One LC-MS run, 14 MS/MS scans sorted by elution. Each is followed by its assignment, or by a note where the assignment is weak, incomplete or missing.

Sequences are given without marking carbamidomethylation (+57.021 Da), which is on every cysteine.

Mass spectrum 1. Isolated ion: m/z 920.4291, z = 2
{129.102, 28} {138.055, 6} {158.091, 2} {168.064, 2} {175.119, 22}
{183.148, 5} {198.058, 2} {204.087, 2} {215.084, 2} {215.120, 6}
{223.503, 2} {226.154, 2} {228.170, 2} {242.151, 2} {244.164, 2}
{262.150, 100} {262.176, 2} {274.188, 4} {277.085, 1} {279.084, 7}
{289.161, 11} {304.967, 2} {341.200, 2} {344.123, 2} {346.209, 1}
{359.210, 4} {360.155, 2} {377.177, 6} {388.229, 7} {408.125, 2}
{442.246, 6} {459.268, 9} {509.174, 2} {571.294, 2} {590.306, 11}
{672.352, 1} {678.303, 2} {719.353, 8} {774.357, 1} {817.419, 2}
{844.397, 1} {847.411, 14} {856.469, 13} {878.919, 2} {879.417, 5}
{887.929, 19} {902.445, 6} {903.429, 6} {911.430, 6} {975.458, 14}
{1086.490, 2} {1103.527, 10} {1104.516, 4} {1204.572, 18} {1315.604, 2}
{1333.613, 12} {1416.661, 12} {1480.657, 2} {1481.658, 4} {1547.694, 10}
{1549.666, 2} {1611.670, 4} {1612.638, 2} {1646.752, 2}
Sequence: KVMM[+15.9949]ETQQQEMANVR as its M+1 isotope
Confidence: secure
Theoretical neutral mass: 1837.8485 Da
Measured neutral mass: 1838.844 Da (M+1 peak)
Fragment matches:
- y1-NH3+, 158.091
- y1+, 175.119
- b2+, 228.170
- y2+, 274.188
- b3-H2O+, 341.200
- b3+, 359.210
- y3+, 388.229
- int. MM[+15.9949]E, 408.125
- y4-NH3+, 442.246
- y4+, 459.268
- int. MM[+15.9949]ET, 509.174
- b5-CH4SO+, 571.294
- y5+, 590.306
- y6+, 719.353
- y7+, 847.411
- parent-CH4SO++, 887.929
- parent-NH3++, 911.430
- y8+, 975.458
- y9-NH3+, 1086.490
- y9+, 1103.527
- y10+, 1204.572
- y11-H2O+, 1315.604
- y11+, 1333.613
- y12+, 1480.657
- y12+ M+1, 1481.658
- y13-CH4SO+, 1547.694
- y13+, 1611.670
- b14-H2O+, 1646.752

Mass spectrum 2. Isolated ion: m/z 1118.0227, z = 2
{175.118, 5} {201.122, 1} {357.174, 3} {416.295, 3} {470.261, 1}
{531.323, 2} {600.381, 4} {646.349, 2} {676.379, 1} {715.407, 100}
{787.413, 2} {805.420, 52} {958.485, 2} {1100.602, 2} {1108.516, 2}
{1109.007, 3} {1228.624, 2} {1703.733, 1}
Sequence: RSPATNPVSSSGGGMSDDDKIR as its M+1 isotope
Confidence: uncertain
Measured neutral mass: 2234.031 Da (M+1 peak)
Fragment matches:
- y1+, 175.118
- int. SPAT, 357.174
- y3+, 416.295
- y4+, 531.323
- y5+, 646.349
- parent-H2O++, 1108.516
- parent-NH3++, 1109.007
- b18+, 1703.733

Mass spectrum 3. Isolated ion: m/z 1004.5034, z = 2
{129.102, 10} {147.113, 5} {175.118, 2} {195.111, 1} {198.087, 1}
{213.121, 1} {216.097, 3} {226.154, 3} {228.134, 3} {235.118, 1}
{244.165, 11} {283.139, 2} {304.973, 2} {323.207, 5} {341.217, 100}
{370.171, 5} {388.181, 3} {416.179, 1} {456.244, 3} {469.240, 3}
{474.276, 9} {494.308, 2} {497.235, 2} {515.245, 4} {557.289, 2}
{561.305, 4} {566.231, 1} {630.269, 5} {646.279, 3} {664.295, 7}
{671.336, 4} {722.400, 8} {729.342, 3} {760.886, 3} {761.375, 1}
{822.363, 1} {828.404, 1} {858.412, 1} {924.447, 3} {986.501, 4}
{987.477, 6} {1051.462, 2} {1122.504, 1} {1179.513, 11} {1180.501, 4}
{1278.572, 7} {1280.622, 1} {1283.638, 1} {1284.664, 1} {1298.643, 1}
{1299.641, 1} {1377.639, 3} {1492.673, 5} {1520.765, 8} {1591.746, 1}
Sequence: ATQSVPKEEISDNNPHLK as its M+1 isotope
Confidence: probable
Theoretical neutral mass: 2006.0069 Da
Measured neutral mass: 2006.992 Da (M+1 peak)
Fragment matches:
- y1-H2O+, 129.102
- y1+, 147.113
- b3-H2O+, 283.139
- b4-H2O+, 370.171
- b4+, 388.181
- b5-H2O+, 469.240
- y4+, 494.308
- y6+, 722.400
- y13++, 760.886
- y8+, 924.447
- y13+, 1520.765

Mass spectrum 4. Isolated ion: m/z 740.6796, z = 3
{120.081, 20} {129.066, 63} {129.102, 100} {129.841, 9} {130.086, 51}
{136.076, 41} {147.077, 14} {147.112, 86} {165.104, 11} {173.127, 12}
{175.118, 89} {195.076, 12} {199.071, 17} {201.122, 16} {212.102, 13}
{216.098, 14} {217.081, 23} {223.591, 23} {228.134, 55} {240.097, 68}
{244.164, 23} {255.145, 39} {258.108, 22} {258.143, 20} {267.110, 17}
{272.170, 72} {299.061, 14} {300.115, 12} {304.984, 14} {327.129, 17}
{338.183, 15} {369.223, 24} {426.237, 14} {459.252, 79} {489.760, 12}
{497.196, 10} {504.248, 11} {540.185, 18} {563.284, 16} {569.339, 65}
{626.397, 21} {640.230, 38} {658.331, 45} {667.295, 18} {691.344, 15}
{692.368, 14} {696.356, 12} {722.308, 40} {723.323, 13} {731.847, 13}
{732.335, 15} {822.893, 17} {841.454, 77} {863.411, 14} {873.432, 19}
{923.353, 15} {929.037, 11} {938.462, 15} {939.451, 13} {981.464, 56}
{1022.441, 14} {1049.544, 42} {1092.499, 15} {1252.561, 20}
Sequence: EQSETSELHEAHGSQPSLPR as its M+1 isotope
Confidence: secure
Theoretical neutral mass: 2218.0251 Da
Measured neutral mass: 2219.017 Da (M+1 peak)
Fragment matches:
- y1+, 175.118
- y4-NH3++, 228.134
- b2-H2O+, 240.097
- y2-NH3+, 255.145
- b2+, 258.108
- y2+, 272.170
- b3-H2O+, 327.129
- y9++, 489.760
- y5+, 569.339
- y12++, 658.331
- y15++, 822.893
- y8+, 841.454
- y16++, 873.432
- y18++, 981.464
- y10+, 1049.544

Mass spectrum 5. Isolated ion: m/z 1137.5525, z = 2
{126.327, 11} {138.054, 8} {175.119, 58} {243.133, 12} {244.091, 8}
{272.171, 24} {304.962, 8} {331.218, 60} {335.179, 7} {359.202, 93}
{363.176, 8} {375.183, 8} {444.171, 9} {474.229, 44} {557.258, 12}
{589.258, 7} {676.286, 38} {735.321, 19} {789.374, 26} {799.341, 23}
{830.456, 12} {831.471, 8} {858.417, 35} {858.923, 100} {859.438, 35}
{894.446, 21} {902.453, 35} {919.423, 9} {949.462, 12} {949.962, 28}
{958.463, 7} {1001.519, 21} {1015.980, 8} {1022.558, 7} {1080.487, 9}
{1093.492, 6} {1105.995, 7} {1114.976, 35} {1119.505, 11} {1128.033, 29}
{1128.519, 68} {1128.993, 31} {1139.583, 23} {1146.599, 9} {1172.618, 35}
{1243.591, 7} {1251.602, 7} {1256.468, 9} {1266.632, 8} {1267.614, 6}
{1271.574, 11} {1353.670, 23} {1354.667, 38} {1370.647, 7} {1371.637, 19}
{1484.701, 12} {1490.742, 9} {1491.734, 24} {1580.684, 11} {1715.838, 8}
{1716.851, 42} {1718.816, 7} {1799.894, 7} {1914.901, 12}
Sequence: IEDQAPQHSQ[+0.9840]HVLLSDDSPR as its M+1 isotope
Confidence: favoured
Competing matches: IEDQAPQHSQHVLLSDDSPR as its M+2 isotope, outside chance
Measured neutral mass: 2273.090 Da (M+1 peak)
Fragment matches under the best match:
- y1+, 175.119
- b2+, 243.133
- int. DQ, 244.091
- y2+, 272.171
- y3+, 359.202
- int. PQH, 363.176
- int. EDQA, 444.171
- y4+, 474.229
- b5+, 557.258
- y5+, 589.258
- y6+, 676.286
- y7+, 789.374
- y15++, 858.923
- y16++, 894.446
- y8+, 902.453
- b8+, 919.423
- y17-H2O++, 949.462
- y17-NH3++, 949.962
- y17++, 958.463
- y9+, 1001.519
- y18++, 1015.980
- y19++, 1080.487
- parent-H2O++, 1128.033
- parent-NH3++, 1128.519
- y11+, 1267.614
- y12+, 1354.667
- b12+, 1371.637
- b13+, 1484.701
- y13+, 1491.734
- y15+, 1716.851
- b17+, 1914.901

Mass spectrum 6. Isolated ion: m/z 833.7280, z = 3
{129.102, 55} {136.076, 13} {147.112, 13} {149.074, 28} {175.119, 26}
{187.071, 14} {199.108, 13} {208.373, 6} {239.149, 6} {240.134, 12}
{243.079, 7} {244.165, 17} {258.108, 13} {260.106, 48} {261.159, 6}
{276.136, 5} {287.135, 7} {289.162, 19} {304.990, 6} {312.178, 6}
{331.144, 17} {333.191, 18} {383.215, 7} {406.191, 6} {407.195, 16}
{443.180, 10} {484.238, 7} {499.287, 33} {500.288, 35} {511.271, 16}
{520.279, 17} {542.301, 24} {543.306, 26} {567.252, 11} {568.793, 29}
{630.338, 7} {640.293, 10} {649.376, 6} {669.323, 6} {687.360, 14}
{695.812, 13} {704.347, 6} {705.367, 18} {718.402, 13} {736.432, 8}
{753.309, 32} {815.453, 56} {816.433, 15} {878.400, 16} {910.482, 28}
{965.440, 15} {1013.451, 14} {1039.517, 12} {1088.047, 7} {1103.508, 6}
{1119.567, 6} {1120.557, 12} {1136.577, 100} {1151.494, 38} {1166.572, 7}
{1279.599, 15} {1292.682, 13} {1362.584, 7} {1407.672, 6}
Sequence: MQAGEIGEM[+15.9949]KDGVPEGTQLQAHR as its M+1 isotope
Confidence: secure
Theoretical neutral mass: 2497.1690 Da
Measured neutral mass: 2498.162 Da (M+1 peak)
Fragment matches:
- y1+, 175.119
- b2-NH3+, 243.079
- int. AGE, 258.108
- b2+, 260.106
- int. GTQ, 287.135
- y2+, 312.178
- b3+, 331.144
- y3+, 383.215
- y4+, 511.271
- y10++, 568.793
- y13++, 704.347
- y8+, 910.482
- y9+, 1039.517
- y10-NH3+, 1119.567
- y10+, 1136.577
- y12+, 1292.682
- b13+, 1362.584
- y13+, 1407.672

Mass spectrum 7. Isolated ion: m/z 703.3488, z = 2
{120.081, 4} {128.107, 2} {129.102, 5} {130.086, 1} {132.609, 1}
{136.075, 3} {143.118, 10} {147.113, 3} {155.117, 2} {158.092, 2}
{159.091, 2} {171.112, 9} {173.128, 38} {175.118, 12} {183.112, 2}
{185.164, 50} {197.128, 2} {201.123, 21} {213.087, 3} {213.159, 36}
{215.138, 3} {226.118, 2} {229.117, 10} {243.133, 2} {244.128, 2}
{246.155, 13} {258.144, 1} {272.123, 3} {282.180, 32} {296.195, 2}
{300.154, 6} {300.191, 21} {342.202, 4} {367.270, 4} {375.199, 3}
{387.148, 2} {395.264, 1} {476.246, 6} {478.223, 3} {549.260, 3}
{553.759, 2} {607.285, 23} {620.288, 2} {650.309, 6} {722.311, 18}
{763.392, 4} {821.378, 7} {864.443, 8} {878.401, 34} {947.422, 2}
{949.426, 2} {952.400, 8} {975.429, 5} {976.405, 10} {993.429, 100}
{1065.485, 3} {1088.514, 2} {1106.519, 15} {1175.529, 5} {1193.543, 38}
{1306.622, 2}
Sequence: VLSIN[+0.9840]GVDMTEAR
Confidence: secure
Theoretical neutral mass: 1404.6919 Da
Measured neutral mass: 1404.683 Da
Fragment matches:
- y1-NH3+, 158.092
- int. LS-CO, 173.128
- y1+, 175.118
- int. LS-H2O, 183.112
- a2+, 185.164
- int. LS, 201.123
- b2+, 213.159
- int. IN[+0.9840], 229.117
- y2+, 246.155
- int. N[+0.9840]GV, 272.123
- b3-H2O+, 282.180
- b3+, 300.191
- y3+, 375.199
- int. N[+0.9840]GVD, 387.148
- b4-H2O+, 395.264
- y4+, 476.246
- y10++, 553.759
- y5+, 607.285
- y6+, 722.311
- y7+, 821.378
- y8+, 878.401
- y9-NH3+, 976.405
- y9+, 993.429
- y10+, 1106.519
- y11-H2O+, 1175.529
- y11+, 1193.543
- y12+, 1306.622

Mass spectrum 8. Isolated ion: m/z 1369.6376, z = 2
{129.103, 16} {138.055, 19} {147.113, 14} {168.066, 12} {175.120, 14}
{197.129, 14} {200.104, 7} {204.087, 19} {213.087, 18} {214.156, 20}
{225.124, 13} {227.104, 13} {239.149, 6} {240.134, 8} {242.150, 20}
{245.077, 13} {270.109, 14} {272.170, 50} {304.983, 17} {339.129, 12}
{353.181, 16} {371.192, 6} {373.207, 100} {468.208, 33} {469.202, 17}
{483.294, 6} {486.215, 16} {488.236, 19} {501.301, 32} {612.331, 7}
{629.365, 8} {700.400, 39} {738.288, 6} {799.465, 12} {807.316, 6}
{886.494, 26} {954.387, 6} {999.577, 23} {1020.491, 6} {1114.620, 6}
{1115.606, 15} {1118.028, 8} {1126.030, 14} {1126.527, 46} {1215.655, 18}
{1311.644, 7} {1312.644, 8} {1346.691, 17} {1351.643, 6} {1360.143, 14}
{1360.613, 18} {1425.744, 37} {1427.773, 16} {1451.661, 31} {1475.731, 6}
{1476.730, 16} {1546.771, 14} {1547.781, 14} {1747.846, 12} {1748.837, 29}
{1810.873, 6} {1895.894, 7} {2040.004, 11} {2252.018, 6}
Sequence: QLEDPDGSFSN[+0.9840]AEMTDLSVAQKPEK as its M+1 isotope
Confidence: favoured
Competing matches: QLEDPDGSFSNAEMTDLSVAQKPEK as its M+2 isotope, outside chance
Measured neutral mass: 2737.261 Da (M+1 peak)
Fragment matches under the best match:
- y1-H2O+, 129.103
- y1+, 147.113
- int. AQ, 200.104
- int. DP, 213.087
- a2+, 214.156
- b2-NH3+, 225.124
- int. PE, 227.104
- b2+, 242.150
- int. ED, 245.077
- int. PDG, 270.109
- b3-H2O+, 353.181
- b3+, 371.192
- y3+, 373.207
- b4-H2O+, 468.208
- b4-NH3+, 469.202
- y4-H2O+, 483.294
- b4+, 486.215
- y4+, 501.301
- y5-NH3+, 612.331
- y5+, 629.365
- y6+, 700.400
- b7-NH3+, 738.288
- y7+, 799.465
- y8+, 886.494
- y9+, 999.577
- y19++, 1020.491
- y10+, 1114.620
- y21-NH3++, 1118.028
- y21++, 1126.527
- y11+, 1215.655
- y12+, 1346.691
- parent-H2O++, 1360.143
- parent-NH3++, 1360.613
- y13+, 1475.731
- y13+ M+1, 1476.730
- y14+, 1546.771
- y14+ M+1, 1547.781
- y16+, 1748.837
- y17+, 1895.894
- y21+, 2252.018

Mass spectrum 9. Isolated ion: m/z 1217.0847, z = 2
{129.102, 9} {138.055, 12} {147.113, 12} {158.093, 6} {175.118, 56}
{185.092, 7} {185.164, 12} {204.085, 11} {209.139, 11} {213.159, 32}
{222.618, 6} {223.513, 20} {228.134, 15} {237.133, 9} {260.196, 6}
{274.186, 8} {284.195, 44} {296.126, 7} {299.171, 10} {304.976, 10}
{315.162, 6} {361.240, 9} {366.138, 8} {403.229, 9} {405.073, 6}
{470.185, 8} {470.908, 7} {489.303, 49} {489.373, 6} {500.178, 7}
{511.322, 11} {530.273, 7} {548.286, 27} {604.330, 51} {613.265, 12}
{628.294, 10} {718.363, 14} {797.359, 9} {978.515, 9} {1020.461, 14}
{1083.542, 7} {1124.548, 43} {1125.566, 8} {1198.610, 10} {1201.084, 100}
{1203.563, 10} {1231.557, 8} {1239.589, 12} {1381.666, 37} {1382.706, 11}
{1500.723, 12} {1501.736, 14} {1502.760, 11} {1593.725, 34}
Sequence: VIAINVDDPDAAN[+0.9840]YKDISDVER
Confidence: probable
Theoretical neutral mass: 2432.1707 Da
Measured neutral mass: 2432.155 Da
Fragment matches:
- y1-NH3+, 158.093
- y1+, 175.118
- a2+, 185.164
- b2+, 213.159
- b3+, 284.195
- int. AIN, 299.171
- y3+, 403.229
- int. PDAAN[+0.9840], 470.185
- b5+, 511.322
- y6+, 718.363
- y14++, 797.359
- y9+, 1124.548
- y10+, 1239.589
- y12+, 1381.666
- y14+, 1593.725

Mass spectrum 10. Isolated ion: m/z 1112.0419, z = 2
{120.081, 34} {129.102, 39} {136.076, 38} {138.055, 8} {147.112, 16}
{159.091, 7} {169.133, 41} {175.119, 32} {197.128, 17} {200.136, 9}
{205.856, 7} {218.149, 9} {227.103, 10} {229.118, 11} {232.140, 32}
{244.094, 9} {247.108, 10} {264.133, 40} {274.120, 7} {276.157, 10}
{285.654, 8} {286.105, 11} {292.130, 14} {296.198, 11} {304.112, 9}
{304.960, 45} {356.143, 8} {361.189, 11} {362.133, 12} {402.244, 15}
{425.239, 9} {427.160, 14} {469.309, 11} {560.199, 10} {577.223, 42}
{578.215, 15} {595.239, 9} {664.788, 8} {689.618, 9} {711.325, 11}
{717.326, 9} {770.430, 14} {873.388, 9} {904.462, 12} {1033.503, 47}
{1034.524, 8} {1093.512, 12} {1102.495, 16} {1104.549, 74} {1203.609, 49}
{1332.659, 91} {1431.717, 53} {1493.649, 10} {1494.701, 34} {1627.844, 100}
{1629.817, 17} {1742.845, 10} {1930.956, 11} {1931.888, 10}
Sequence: QYSTDPVVEVAETCQLAVGR as its M+1 isotope
Confidence: secure
Theoretical neutral mass: 2221.0685 Da
Measured neutral mass: 2222.069 Da (M+1 peak)
Fragment matches:
- immonium Y, 136.076
- int. PV-CO, 169.133
- y1+, 175.119
- int. PV, 197.128
- int. VE, 229.118
- y2+, 232.140
- a2+, 264.133
- b2-H2O+, 274.120
- int. STD-H2O, 286.105
- b2+, 292.130
- int. PVV, 296.198
- int. STD, 304.112
- b3-NH3+, 362.133
- y4+, 402.244
- int. PVVE, 425.239
- b5-H2O+, 577.223
- b5-NH3+, 578.215
- b5+, 595.239
- b8-NH3+, 873.388
- y8+, 904.462
- y9+, 1033.503
- y10+, 1104.549
- y11+, 1203.609
- y12+, 1332.659
- y13+, 1431.717
- y15+, 1627.844
- y16+, 1742.845
- y18+, 1930.956

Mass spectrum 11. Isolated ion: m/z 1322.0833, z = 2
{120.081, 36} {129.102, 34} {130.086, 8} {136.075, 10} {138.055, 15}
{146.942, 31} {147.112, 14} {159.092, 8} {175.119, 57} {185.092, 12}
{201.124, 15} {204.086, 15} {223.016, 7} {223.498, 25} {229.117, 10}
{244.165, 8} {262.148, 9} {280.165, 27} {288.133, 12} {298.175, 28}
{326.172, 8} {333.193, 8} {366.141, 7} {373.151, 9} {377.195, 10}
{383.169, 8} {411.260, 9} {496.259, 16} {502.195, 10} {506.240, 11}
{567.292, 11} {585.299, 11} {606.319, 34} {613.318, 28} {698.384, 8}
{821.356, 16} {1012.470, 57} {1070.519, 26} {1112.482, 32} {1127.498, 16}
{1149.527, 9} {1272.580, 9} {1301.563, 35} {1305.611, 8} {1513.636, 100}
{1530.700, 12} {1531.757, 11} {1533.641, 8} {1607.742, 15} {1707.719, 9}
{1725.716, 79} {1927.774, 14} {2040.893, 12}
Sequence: ASFPSILSDPDPDSSN[+0.9840]SGFDSSVASR
Confidence: probable
Theoretical neutral mass: 2642.1620 Da
Measured neutral mass: 2642.152 Da
Fragment matches:
- immonium F, 120.081
- y1+, 175.119
- int. PS, 185.092
- int. SI, 201.124
- y2+, 262.148
- int. PSI-H2O, 280.165
- b3-H2O+, 288.133
- int. PSI, 298.175
- y3+, 333.193
- int. PSIL, 411.260
- b6-H2O+, 585.299
- y6+, 606.319
- int. PSILSD, 613.318
- b7-H2O+, 698.384
- y10+, 1012.470
- y22-NH3++, 1112.482
- y11+, 1127.498
- y13+, 1301.563
- y15+, 1513.636
- y17-H2O+, 1707.719
- y17+, 1725.716
- y19+, 1927.774
- y20+, 2040.893

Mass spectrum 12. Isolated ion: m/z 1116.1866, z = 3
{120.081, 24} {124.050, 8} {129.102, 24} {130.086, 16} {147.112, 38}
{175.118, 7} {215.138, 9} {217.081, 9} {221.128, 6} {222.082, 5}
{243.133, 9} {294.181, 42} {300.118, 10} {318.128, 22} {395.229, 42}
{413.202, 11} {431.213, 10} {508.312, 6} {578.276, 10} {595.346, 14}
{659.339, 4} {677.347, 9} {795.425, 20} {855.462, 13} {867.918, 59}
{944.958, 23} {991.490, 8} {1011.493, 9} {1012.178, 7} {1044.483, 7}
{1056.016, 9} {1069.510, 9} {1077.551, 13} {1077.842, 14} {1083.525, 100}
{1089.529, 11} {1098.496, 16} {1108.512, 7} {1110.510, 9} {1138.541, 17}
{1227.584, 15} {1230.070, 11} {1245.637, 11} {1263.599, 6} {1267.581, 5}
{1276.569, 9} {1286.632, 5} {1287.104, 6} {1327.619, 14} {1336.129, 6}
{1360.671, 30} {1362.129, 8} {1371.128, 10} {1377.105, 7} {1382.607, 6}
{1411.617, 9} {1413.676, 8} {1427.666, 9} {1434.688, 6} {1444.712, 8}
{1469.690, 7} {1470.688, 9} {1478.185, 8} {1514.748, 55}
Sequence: TDTLFVLPSRDDAT[+79.9663]PVRDEPMDAESITFK
Confidence: probable
Theoretical neutral mass: 3345.5476 Da
Measured neutral mass: 3345.538 Da
Fragment matches:
- immonium F, 120.081
- y1-H2O+, 129.102
- y1-NH3+, 130.086
- y1+, 147.112
- int. TL, 215.138
- b2+, 217.081
- y2+, 294.181
- b3-H2O+, 300.118
- b3+, 318.128
- y3+, 395.229
- b4-H2O+, 413.202
- b4+, 431.213
- y4+, 508.312
- b5+, 578.276
- y5+, 595.346
- b6-H2O+, 659.339
- b6+, 677.347
- y7+, 795.425
- y15++, 867.918
- y17-H3PO4++, 944.958
- b18-H3PO4++, 991.490
- b19-H3PO4++, 1056.016
- parent-H3PO4+++, 1083.525
- parent-NH3+++, 1110.510
- y10+, 1138.541
- b22-H3PO4++, 1227.584
- y22-H3PO4++, 1230.070
- b11+, 1245.637
- y11+, 1267.581
- b22++, 1276.569
- y23-H3PO4++, 1286.632
- b24-H3PO4++, 1327.619
- b12+, 1360.671
- b25-H3PO4++, 1371.128
- y12+, 1382.607
- b25-NH3++, 1411.617
- b26-H3PO4++, 1427.666
- b27-H3PO4++, 1478.185
- b14-H3PO4+, 1514.748

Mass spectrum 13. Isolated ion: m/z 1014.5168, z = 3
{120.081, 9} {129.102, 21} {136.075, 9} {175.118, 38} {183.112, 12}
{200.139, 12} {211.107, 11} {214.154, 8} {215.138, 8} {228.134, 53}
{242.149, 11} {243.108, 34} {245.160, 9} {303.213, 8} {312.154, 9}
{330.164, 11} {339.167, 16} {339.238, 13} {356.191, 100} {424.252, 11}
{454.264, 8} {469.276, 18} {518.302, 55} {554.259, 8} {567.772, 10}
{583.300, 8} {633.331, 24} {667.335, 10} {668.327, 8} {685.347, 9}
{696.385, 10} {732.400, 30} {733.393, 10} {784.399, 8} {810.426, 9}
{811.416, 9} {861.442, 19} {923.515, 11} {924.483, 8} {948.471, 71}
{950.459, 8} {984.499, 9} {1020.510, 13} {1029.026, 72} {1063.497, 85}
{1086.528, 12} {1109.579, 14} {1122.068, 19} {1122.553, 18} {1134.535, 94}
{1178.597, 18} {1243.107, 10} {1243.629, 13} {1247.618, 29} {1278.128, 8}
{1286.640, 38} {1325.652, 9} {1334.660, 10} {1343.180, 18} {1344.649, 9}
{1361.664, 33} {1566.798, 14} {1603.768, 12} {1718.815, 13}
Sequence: INQLSELADPLKDELNLADSEVDSQKR as its M+1 isotope
Confidence: secure
Theoretical neutral mass: 3039.5360 Da
Measured neutral mass: 3040.529 Da (M+1 peak)
Fragment matches:
- y1+, 175.118
- a2+, 200.139
- b2-NH3+, 211.107
- int. QL-CO, 214.154
- b2+, 228.134
- int. QL, 242.149
- int. NQ, 243.108
- y2+, 303.213
- int. LSE-H2O, 312.154
- int. LSE, 330.164
- b3-NH3+, 339.167
- int. PLK, 339.238
- b3+, 356.191
- int. DPLK, 454.264
- b4+, 469.276
- y4+, 518.302
- y10++, 567.772
- y5+, 633.331
- b6-H2O+, 667.335
- b6-NH3+, 668.327
- b6+, 685.347
- y6+, 732.400
- y7+, 861.442
- y8+, 948.471
- b9+, 984.499
- y18-NH3++, 1020.510
- y18++, 1029.026
- y9+, 1063.497
- y20++, 1122.068
- y10+, 1134.535
- y21++, 1178.597
- y11+, 1247.618
- y23-NH3++, 1278.128
- y23++, 1286.640
- y24-NH3++, 1334.660
- y24++, 1343.180
- y12-NH3+, 1344.649
- y12+, 1361.664
- b14+, 1566.798
- y15+, 1718.815

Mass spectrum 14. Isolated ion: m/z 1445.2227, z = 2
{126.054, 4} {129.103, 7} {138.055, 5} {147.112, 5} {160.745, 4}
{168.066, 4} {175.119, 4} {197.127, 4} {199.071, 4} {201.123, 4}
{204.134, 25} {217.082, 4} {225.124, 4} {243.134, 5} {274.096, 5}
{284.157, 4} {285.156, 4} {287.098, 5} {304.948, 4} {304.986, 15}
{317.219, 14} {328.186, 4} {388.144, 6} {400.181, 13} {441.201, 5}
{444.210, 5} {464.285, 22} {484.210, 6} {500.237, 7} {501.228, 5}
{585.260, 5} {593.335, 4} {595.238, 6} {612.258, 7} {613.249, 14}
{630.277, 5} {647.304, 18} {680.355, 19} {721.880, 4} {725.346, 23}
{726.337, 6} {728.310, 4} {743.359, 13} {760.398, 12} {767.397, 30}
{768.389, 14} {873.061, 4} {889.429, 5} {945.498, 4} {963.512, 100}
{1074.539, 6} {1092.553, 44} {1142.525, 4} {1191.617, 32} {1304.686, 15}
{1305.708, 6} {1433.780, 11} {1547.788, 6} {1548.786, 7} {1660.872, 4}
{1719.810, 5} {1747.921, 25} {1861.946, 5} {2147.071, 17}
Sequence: ELSEGNIN[+0.9840]GNISLNEIVEPVSSEFIGK
Confidence: favoured
Competing matches: ELSEGNINGN[+0.9840]ISLNEIVEPVSSEFIGK, outside chance
Measured neutral mass: 2888.431 Da
Fragment matches under the best match:
- y1-H2O+, 129.103
- y1+, 147.112
- int. PV, 197.127
- int. SE-H2O, 199.071
- int. LS, 201.123
- y2+, 204.134
- int. SE, 217.082
- b2-H2O+, 225.124
- b2+, 243.134
- int. GNI, 285.156
- int. N[+0.9840]GN, 287.098
- y3+, 317.219
- int. SEGN, 388.144
- int. GNIN[+0.9840], 400.181
- b4-H2O+, 441.201
- int. SLNE, 444.210
- y4+, 464.285
- int. PVSSE, 500.237
- y5+, 593.335
- b6-H2O+, 612.258
- b6-NH3+, 613.249
- b6+, 630.277
- int. PVSSEF, 647.304
- y6+, 680.355
- b7-H2O+, 725.346
- b7-NH3+, 726.337
- b7+, 743.359
- y7+, 767.397
- y9-H2O+, 945.498
- y9+, 963.512
- y10-H2O+, 1074.539
- y10+, 1092.553
- b11+, 1142.525
- y11+, 1191.617
- y12+, 1304.686
- y13+, 1433.780
- y14+, 1547.788
- y14+ M+1, 1548.786
- y15+, 1660.872
- y16+, 1747.921
- y20+, 2147.071

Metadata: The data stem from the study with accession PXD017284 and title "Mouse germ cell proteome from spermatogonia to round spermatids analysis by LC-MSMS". This sample is of Mus musculus origin. The sample: material: male germ cells; time: round spermatids; fraction: fraction 1. Protease used: trypsin. Setup: Q Exactive HF, HCD.